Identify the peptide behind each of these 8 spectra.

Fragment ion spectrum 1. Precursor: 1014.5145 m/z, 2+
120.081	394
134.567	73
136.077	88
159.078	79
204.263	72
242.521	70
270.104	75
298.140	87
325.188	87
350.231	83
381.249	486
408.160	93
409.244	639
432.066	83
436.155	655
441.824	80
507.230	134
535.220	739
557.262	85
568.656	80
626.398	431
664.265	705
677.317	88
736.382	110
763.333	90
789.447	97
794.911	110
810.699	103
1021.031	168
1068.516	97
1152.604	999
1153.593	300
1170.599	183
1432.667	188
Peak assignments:
- 626.40: y_5
- 1152.60: y_10
- 436.16: b_3 +(+42.01)-MDF
- 535.22: b_4 +V
- 664.27: b_5 +E
- 763.33: b_6 +V
- 408.16: a_3
- 507.23: a_4
- 120.08: imm. F
ID: (+42.01)-MDFVEVLPDAQDPLLQR
ID confidence: 0.90
Precursor mass error: +5.5 ppm
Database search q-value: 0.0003
From protein: GAF domain-containing protein (Tb04.5E12.1070, Q57ZZ5)
Organism: Trypanosoma brucei

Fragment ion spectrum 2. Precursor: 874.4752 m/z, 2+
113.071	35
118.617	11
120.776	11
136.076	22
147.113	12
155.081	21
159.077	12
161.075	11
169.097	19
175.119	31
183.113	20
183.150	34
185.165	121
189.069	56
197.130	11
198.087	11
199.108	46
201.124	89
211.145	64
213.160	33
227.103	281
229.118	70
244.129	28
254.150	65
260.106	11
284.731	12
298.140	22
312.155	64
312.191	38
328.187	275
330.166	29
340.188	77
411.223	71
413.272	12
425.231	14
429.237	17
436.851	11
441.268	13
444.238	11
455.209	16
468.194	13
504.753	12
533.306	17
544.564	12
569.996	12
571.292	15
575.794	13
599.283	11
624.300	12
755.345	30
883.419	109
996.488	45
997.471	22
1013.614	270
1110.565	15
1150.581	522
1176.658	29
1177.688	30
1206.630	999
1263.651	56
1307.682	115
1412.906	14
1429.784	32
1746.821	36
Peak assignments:
- 175.12: y_1 +R
- 624.30: y_5
- 755.35: y_6 +M
- 883.42: y_7 +Q
- 996.49: y_8 +I
- 1206.63: y_10 +PL
- 1307.68: y_11 +T
- 213.16: b_2 +VL
- 328.19: b_3 +D
- 441.27: b_4 +I
- 185.17: a_2
- 159.08: internal-GT
- 183.15: internal-PL-CO
- 199.11: internal-TP
- 201.12: internal-LD-CO
- 211.15: internal-PL
- 229.12: internal-LD
- 260.11: internal-QM
- 312.16: internal-DIT-H2O
- 312.19: internal-ITP
- 330.17: internal-DIT
- 136.08: imm. Y
ID: VLDITPLIQMYQGTR
ID confidence: 0.99
Precursor mass error: +1.1 ppm
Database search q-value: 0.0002
From protein: Cytochrome b5 domain-containing protein 1 (Tb10.70.7560, Q38CH5)
Organism: Trypanosoma brucei

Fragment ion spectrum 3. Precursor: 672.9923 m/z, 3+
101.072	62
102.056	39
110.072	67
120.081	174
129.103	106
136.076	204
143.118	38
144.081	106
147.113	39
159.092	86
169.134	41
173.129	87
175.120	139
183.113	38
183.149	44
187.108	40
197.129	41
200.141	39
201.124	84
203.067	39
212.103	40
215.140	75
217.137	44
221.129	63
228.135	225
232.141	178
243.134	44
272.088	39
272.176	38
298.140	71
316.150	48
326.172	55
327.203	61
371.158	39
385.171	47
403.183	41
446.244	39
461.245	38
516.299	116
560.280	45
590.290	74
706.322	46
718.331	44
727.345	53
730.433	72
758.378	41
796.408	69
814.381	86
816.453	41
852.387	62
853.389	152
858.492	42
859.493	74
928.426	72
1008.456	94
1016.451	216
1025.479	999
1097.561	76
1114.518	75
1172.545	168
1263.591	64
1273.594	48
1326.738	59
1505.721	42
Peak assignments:
- 175.12: y_1 +R
- 232.14: y_2 +G
- 727.35: y_7
- 814.38: y_8 +S
- 928.43: y_9 +N
- 1025.48: y_10 +P
- 1172.55: y_11 +F
- 1273.59: y_12 +T
- 201.12: b_2 +LS
- 316.15: b_3 +D
- 403.18: b_4 +S
- 1008.46: y_10-NH3
- 183.11: b_2-H2O
- 298.14: b_3-H2O
- 385.17: b_4-H2O
- 173.13: a_2
- 187.11: internal-SV
- 197.13: internal-LT-H2O
- 203.07: internal-SD
- 212.10: internal-PN
- 215.14: internal-LT
- 243.13: internal-EL
- 102.06: imm. E
- 110.07: imm. H
- 120.08: imm. F
ID: LSDSVELTFPNSGSHVDGR
ID confidence: 0.99
Precursor mass error: +0.1 ppm
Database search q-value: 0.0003
From protein: Protein kinase, putative (Tb11.01.5650, Q382D0)
Organism: Trypanosoma brucei

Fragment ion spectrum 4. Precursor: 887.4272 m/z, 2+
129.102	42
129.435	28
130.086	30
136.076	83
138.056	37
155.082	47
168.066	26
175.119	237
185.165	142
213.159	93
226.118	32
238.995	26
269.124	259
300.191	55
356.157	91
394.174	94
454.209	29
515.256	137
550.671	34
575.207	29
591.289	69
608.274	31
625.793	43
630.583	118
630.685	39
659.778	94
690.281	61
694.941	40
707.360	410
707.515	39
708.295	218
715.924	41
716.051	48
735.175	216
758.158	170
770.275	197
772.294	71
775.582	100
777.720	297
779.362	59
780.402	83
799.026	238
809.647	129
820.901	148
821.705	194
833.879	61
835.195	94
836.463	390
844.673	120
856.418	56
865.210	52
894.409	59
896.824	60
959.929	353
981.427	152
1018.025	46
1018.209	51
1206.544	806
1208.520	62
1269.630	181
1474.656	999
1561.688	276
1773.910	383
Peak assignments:
- 394.17: y_3 +SC(+57.02)K
- 708.30: y_6 +GEQ
- 981.43: y_9 +SSV
- 1206.54: y_11 +PQ
- 1474.66: y_14 +PGN
- 1561.69: y_15 +S
- 213.16: b_2 +VL
- 300.19: b_3 +S
- 129.10: y_1-H2O
- 130.09: y_1-NH3
- 690.28: y_6-H2O
- 185.17: a_2
- 269.12: internal-PGN
- 356.16: internal-SPGN
ID: VLSPGNPQSSVGEQSC(+57.02)K
ID confidence: 0.90
Precursor mass error: +2.0 ppm
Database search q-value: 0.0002
From protein: Flagellar Member 4 (Tb08.6H23.220, Q57U50)
Organism: Trypanosoma brucei

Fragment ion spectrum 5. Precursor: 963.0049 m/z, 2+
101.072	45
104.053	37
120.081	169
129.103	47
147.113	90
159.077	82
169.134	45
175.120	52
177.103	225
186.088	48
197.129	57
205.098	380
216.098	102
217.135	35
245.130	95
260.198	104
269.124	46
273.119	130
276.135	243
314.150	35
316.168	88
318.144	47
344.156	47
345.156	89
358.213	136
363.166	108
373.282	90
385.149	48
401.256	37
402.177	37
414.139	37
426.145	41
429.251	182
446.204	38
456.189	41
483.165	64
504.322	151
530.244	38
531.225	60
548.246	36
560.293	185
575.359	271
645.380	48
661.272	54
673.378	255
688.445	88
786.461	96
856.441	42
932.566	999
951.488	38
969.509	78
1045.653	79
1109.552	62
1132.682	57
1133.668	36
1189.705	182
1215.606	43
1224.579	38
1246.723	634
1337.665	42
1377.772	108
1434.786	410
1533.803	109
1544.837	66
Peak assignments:
- 147.11: y_1 +K
- 260.20: y_2 +L
- 373.28: y_3 +L
- 504.32: y_4 +M
- 575.36: y_5 +A
- 688.45: y_6 +I
- 932.57: y_8 +PF
- 1045.65: y_9 +I
- 1132.68: y_10 +S
- 1189.71: y_11 +G
- 1246.72: y_12 +G
- 1377.77: y_13 +M
- 1434.79: y_14 +G
- 205.10: b_2 +GF
- 276.14: b_3 +A
- 363.17: b_4 +S
- 548.25: b_6 +QG
- 129.10: y_1-H2O
- 1544.84: y_15-H2O
- 345.16: b_4-H2O
- 531.23: b_6-NH3
- 661.27: b_7-H2O
- 177.10: a_2
- 159.08: internal-AS
- 186.09: internal-QG
- 216.10: internal-SQ
- 217.14: internal-PF-CO
- 245.13: internal-PF
- 273.12: internal-SQG
- 316.17: internal-IAM
- 344.16: internal-ASQG
- 358.21: internal-IPF
- 429.25: internal-PFIA
- 560.29: internal-PFIAM
- 673.38: internal-PFIAML
- 101.07: imm. Q
- 104.05: imm. M
- 120.08: imm. F
ID: GFASQGMGGSIPFIAMLLK
ID confidence: 0.99
Precursor mass error: +0.1 ppm
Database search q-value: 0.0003
From protein: Peptidase M20/M25/M40, putative (Tb06.28F21.350, Q581E8)
Organism: Trypanosoma brucei

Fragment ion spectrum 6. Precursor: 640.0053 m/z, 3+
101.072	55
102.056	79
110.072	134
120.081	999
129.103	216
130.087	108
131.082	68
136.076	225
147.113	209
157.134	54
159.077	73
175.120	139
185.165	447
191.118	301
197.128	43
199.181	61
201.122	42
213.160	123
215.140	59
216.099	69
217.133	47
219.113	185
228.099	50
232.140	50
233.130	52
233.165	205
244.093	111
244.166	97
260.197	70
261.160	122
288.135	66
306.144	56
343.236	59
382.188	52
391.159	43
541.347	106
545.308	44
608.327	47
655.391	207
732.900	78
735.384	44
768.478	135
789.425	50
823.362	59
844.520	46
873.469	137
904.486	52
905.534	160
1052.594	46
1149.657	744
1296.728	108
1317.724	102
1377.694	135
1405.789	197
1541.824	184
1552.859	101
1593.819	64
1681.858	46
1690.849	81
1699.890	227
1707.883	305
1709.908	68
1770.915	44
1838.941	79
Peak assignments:
- 175.12: y_1 +R
- 232.14: y_2 +G
- 541.35: y_5 +PVI
- 655.39: y_6 +N
- 768.48: y_7 +I
- 905.53: y_8 +H
- 1052.59: y_9 +F
- 1149.66: y_10 +P
- 1296.73: y_11 +F
- 1541.82: y_14 +GST
- 1699.89: y_16 +SA
- 1770.92: y_17 +A
- 219.11: b_2 +FA
- 306.14: b_3 +S
- 288.14: b_3-H2O
- 191.12: a_2
- 131.08: internal-AS-CO
- 159.08: internal-AS
- 185.17: internal-VI-CO
- 197.13: internal-PV
- 213.16: internal-VI
- 216.10: internal-SAG
- 382.19: internal-PFH
- 110.07: imm. H
- 120.08: imm. F
ID: FASAGSTFPFHINPVIGR
ID confidence: 0.99
Precursor mass error: +2.3 ppm
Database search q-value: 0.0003
From protein: Cyclic nucleotide-binding domain-containing protein (Tb03.48K5.800, Q582N5)
Organism: Trypanosoma brucei

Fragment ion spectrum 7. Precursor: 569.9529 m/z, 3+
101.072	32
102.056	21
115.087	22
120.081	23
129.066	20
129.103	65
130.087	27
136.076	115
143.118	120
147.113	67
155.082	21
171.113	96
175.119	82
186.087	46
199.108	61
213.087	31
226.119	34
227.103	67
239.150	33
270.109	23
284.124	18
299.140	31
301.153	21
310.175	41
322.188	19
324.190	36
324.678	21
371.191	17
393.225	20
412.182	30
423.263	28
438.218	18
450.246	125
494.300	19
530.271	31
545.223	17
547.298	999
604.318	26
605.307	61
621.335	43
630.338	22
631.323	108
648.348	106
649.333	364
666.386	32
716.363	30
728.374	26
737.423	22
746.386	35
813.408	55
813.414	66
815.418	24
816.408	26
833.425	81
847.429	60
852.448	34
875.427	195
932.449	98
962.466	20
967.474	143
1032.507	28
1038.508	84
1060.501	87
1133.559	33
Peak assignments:
- 175.12: y_1 +R
- 322.19: y_2 +F
- 393.23: y_3 +A
- 450.25: y_4 +G
- 547.30: y_5 +P
- 648.35: y_6 +T
- 324.68: y_6 2+
- 833.43: y_8 +GQ
- 962.47: y_9 +E
- 530.27: y_10 2+ +P
- 649.33: b_5
- 746.39: b_6 +P
- 875.43: b_7 +E
- 438.22: b_7 2+
- 932.45: b_8 +G
- 1060.50: b_9 +Q
- 630.34: y_6-H2O
- 815.42: y_8-H2O
- 816.41: y_8-NH3
- 239.15: b_2-NH3
- 631.32: b_5-H2O
- 728.37: b_6-H2O
- 621.34: a_5
- 847.43: a_7
- 1032.51: a_9
- 129.07: internal-GA
- 155.08: internal-PG
- 171.11: internal-TP-CO
- 186.09: internal-GQ
- 199.11: internal-TP
- 226.12: internal-PGA
- 227.10: internal-PE
- 284.12: internal-PEG
- 412.18: internal-PEGQ
- 101.07: imm. Q
- 102.06: imm. E
- 120.08: imm. F
- 136.08: imm. Y
ID: VRYETPEGQTPGAFR
ID confidence: 0.99
Precursor mass error: -0.4 ppm
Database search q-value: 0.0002
From protein: Ubiquitin-like 1-activating enzyme E1A (Tb09.211.3610, Q38DE8)
Organism: Trypanosoma brucei

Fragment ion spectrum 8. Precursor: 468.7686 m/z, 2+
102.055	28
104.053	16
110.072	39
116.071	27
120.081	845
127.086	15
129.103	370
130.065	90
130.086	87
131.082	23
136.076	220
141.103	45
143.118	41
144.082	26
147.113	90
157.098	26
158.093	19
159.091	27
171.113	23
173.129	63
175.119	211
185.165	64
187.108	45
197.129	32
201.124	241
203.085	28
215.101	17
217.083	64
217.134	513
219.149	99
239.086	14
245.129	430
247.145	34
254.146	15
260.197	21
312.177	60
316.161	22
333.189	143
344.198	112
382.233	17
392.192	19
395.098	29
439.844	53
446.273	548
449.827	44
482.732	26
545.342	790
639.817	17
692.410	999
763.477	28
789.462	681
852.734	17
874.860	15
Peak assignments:
- 175.12: y_1 +R
- 333.19: y_3 +AS
- 446.27: y_4 +L
- 545.34: y_5 +V
- 692.41: y_6 +F
- 789.46: y_7 +P
- 245.13: b_2 +FP
- 158.09: y_1-NH3
- 316.16: y_3-NH3
- 217.13: a_2
- 219.15: internal-FV-CO
- 247.15: internal-FV
- 344.20: internal-PFV
- 120.08: imm. F
ID: FPFVLASR
ID confidence: 0.99
Precursor mass error: -0.3 ppm
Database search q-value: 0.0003
From protein: ER membrane protein complex subunit 3 (Tb10.70.2450, Q38BC5)
Organism: Trypanosoma brucei

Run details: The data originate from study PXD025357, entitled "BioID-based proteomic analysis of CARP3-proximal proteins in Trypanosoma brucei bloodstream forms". The sample was taken from Trypanosoma brucei. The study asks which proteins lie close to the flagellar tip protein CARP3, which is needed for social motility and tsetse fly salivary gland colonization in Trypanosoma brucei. The proteins had been digested by trypsin. Instrument of acquisition: Q Exactive. The peak lists were processed by MaxQuant, which moves fragments of known charge to their 1+ m/z.